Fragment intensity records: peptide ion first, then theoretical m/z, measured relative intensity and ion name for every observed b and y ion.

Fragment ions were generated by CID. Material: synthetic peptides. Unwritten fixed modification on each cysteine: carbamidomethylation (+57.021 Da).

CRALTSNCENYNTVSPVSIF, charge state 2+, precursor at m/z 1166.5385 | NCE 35
366.202 1 y3+
388.176 1 b3+
465.271 2 y4+
501.260 3 b4+
562.324 33 y5+
602.308 6 b5+
649.356 49 y6+
685.285 3 b11++
689.340 4 b6+
742.306 1 b12++
748.424 4 y7+
792.830 1 b13++
803.383 8 b7+
842.364 5 b14++
849.472 6 y8+
885.880 9 b15++
934.407 6 b16++
963.414 11 b8+
963.515 11 y9+
983.941 17 b17++
1027.457 12 b18++
1086.523 2 y19++
1092.456 13 b9+
1126.578 8 y10+
1206.499 7 b10+
1240.621 3 y11+
1369.562 17 b11+
1369.663 17 y12+
1483.605 16 b12+
1529.694 5 y13+
1584.653 9 b13+
1643.737 2 y14+
1683.721 100 b14+
1730.769 3 y15+
1770.753 40 b15+
1831.817 3 y16+
1867.806 1 b16+
1944.901 1 y17+
1966.875 1 b17+

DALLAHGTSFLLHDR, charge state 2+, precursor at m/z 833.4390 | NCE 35
290.146 3 y2+
300.155 13 b3+
390.206 1 b8++
413.239 7 b4+
427.205 12 y3+
444.240 1 y7++
484.277 8 b5+
507.256 1 b10++
523.275 2 y9++
540.289 15 y4+
591.804 39 y10++
620.340 1 b12++
621.336 27 b6+
627.323 21 y11++
653.373 9 y5+
678.357 10 b7+
683.865 25 y12++
740.407 19 y13++
746.383 5 b14++
775.926 41 y14++
779.405 13 b8+
800.441 16 y6+
866.437 3 b9+
887.473 17 y7+
988.521 21 y8+
1013.505 4 b10+
1045.542 100 y9+
1126.589 13 b11+
1182.601 72 y10+
1239.673 13 b12+
1253.639 31 y11+
1366.723 4 y12+
1376.732 7 b13+
1479.807 1 y13+
1491.759 16 b14+

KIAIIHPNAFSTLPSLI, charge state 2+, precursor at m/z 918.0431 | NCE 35
313.223 1 b3+
332.218 1 y3+
426.307 2 b4+
429.271 44 y4+
444.277 1 b8++
539.392 6 b5+
542.355 4 y5+
553.329 10 b10++
596.846 1 b11++
643.403 2 y6+
647.369 2 b12++
648.851 3 y12++
676.450 19 b6+
703.911 18 b13++
705.393 3 y13++
730.435 3 y7+
752.438 10 b14++
773.503 3 b7+
795.954 17 b15++
797.454 2 y15++
852.496 56 b16++
853.996 5 y16++
877.503 3 y8+
887.546 3 b8+
948.540 1 y9+
958.583 4 b9+
1062.583 2 y10+
1105.652 9 b10+
1159.636 16 y11+
1192.684 4 b11+
1293.731 6 b12+
1296.695 9 y12+
1406.815 100 b13+
1409.779 3 y13+
1503.868 1 b14+
1522.863 2 y14+
1590.900 1 b15+
1593.900 2 y15+
1703.984 1 b16+
1706.984 1 y16+

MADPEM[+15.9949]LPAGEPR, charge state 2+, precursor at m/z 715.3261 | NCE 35
203.085 1 b2+
272.172 18 y2+
313.666 1 y6++
318.112 7 b3+
370.208 1 y7++
401.214 2 y3+
415.165 1 b4+
443.726 1 y8++
458.236 7 y4+
508.247 1 y9++
529.273 2 y5+
544.207 3 b5+
556.774 100 y10++
614.287 41 y11++
626.326 71 y6+
649.806 6 y12++
691.243 10 b6+
739.410 16 y7+
804.327 45 b7+
886.445 9 y8+
901.379 2 b8+
972.417 6 b9+
1015.488 3 y9+
1029.438 2 b10+
1112.541 21 y10+
1158.481 18 b11+
1227.567 4 y11+
1255.533 1 b12+
1298.604 1 y12+

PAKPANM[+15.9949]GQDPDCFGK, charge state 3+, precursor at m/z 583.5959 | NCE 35
169.097 1 b2+
204.134 3 y2+
233.145 1 b5++
256.120 1 y4++
290.166 1 b6++
297.192 8 b3+
351.203 6 y3+
362.160 13 y6++
363.684 3 b7++
392.195 4 b8++
394.245 1 b4+
419.674 3 y7++
456.224 15 b9++
465.282 3 b5+
483.703 2 y8++
511.233 12 y4+
512.214 3 y9++
513.737 83 b10++
562.264 42 b11++
579.325 1 b6+
619.777 9 b12++
626.260 4 y5+
642.753 1 y11++
678.271 1 y12++
699.792 1 b13++
723.313 100 y6+
726.798 22 y13++
773.327 3 b14++
783.382 5 b8+
790.845 22 y14++
801.837 3 b15++
826.364 19 y15++
838.340 38 y7+
911.440 2 b9+
966.399 3 y8+
1023.420 9 y9+
1026.467 4 b10+
1170.455 1 y10+
1238.547 1 b12+
1284.498 1 y11+
1452.588 1 y13+

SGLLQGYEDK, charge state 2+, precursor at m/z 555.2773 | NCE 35
258.145 48 b3+
262.140 12 y2+
370.167 2 y6++
371.229 33 b4+
391.182 10 y3+
426.709 9 y7++
483.251 29 y8++
499.287 37 b5+
511.761 3 y9++
611.267 100 y5+
719.372 7 b7+
739.326 88 y6+
848.415 11 b8+
852.410 63 y7+
963.442 7 b9+
965.494 5 y8+
1022.515 1 y9+